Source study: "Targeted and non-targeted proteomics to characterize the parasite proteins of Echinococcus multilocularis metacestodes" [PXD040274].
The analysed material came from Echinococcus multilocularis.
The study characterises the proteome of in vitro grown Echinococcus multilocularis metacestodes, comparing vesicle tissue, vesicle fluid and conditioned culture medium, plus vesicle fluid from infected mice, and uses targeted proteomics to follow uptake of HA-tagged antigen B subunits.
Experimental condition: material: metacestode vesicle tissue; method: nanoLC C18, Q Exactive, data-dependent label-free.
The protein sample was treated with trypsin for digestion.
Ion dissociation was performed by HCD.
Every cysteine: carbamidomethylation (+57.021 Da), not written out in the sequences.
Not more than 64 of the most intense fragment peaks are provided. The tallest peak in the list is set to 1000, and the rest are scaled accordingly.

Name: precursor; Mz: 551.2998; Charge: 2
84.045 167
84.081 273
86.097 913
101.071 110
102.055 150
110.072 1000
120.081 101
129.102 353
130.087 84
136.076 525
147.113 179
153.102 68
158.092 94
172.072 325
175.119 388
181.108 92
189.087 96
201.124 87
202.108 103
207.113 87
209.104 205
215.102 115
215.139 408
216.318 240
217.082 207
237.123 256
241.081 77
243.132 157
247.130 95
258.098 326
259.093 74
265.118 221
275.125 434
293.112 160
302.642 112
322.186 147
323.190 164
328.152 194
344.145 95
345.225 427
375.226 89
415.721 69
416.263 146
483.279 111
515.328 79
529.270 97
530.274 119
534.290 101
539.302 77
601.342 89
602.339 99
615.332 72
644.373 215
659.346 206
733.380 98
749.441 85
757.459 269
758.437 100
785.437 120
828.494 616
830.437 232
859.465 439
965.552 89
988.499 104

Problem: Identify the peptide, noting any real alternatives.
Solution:
  IEGGTEVLQR 0.99

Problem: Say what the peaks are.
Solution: 84.045 (E-H2O immonium), 86.097 (L/I immonium), 101.071 (Q immonium), 102.055 (E immonium), 158.092 (y1-NH3+), 175.119 (y1+), 215.139 (a2+), 243.132 (b2+), 416.263 (y3+), 515.328 (y4+), 644.373 (y5+), 859.465 (y8+), 988.499 (y9+)

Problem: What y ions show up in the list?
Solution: y1, y3, y4, y5, y8 and y9.